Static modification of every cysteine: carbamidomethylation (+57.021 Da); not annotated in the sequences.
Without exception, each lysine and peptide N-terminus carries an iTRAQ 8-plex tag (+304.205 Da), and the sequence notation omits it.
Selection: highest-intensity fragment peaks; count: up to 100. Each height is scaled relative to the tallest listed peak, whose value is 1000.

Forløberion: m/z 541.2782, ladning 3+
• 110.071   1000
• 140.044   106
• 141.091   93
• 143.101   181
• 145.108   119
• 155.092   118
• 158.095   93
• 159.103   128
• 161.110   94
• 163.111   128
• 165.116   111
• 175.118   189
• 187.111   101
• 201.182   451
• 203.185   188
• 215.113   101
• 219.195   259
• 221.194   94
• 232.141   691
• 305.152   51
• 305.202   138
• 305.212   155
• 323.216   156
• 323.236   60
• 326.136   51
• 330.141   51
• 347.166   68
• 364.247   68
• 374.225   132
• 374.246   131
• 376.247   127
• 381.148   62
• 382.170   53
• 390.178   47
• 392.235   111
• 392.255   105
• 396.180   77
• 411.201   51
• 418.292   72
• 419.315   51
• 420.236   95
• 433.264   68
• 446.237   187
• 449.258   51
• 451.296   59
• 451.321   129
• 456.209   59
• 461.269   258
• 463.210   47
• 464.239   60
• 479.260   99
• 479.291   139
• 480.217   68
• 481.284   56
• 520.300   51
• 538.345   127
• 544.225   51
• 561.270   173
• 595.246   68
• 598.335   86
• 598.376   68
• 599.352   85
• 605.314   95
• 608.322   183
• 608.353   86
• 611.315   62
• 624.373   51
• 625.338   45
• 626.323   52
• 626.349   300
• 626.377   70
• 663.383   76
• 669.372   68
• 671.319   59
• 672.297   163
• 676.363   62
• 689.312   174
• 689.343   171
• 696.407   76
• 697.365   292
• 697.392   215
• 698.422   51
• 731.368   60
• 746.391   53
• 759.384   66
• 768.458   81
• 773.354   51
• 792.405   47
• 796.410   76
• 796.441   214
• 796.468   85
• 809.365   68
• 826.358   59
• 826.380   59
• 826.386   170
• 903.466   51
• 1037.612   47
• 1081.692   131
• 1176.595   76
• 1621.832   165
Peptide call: SSFAVHQDVDGR, confident
Elemental formula: C62[13C]7H108N21[15N]O23
Calculated mass: 1620.8163 Da
Matched intensity: 39%
Bonds covered: 9 of 11
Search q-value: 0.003
Precursor neutral mass: 1620.813 Da
Order not shown by the fragments: S1-F3
Matched peaks:
110.07,imm H
232.14,y2
626.35,b3
461.27,b2-H2O
697.39,b4
796.44,b5
175.12,y1
446.24,y4
689.31,y6
561.27,y5
1621.83,p
672.30,y6-NH3
305.21,intact tag
215.11,y2-NH3
158.10,y1-NH3
768.46,a5
1176.60,b8
347.17,y3
809.37,y7-NH3
364.25,a1
480.22,int VHQD
671.32,y6-H2O
826.38,y7
330.14,y3-NH3

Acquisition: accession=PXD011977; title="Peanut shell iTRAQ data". The origin of the sample is Arachis hypogaea. Sample conditions: run type: fraction series; material: shell; extract: high-pH reversed-phase peptide fraction; itraq channels: mixed treatment conditions. Digestion: trypsin. Note that the instrument was TripleTOF 5600.